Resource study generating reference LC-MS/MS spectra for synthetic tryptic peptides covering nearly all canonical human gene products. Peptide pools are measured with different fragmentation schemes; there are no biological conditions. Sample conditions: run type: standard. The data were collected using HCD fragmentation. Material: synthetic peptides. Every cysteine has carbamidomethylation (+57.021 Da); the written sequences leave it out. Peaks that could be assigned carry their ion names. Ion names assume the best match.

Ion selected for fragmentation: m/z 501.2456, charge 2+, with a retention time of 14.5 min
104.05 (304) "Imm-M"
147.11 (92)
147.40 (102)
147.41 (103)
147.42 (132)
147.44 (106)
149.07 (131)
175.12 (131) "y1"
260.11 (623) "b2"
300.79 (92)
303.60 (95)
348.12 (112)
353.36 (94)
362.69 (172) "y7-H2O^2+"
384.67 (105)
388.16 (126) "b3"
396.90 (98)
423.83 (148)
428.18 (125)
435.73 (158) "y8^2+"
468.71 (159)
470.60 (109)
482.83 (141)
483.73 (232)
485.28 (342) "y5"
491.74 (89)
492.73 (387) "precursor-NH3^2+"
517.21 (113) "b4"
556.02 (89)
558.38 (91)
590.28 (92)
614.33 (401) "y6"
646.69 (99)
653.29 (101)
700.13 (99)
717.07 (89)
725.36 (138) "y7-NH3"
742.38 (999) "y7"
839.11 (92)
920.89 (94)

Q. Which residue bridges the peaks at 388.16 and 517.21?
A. Observed difference: 129.05. Matching residue: glutamate (E). Residue mass: 129.04.

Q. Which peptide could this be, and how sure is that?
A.
1. MQQEGGPVR | almost certain, 99%

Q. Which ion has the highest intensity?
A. Peak at m/z 742.38, assigned y7: the last 7 residues (QEGGPVR), charge 1+.

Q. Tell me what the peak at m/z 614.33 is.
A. m/z 614.33 corresponds to y6, i.e. the last 6 residues (EGGPVR), charge 1+.

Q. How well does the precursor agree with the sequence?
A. A theoretical m/z of 501.2453 puts the error at +0.6 ppm.

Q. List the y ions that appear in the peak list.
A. y1, y5, y6, y7 and y8.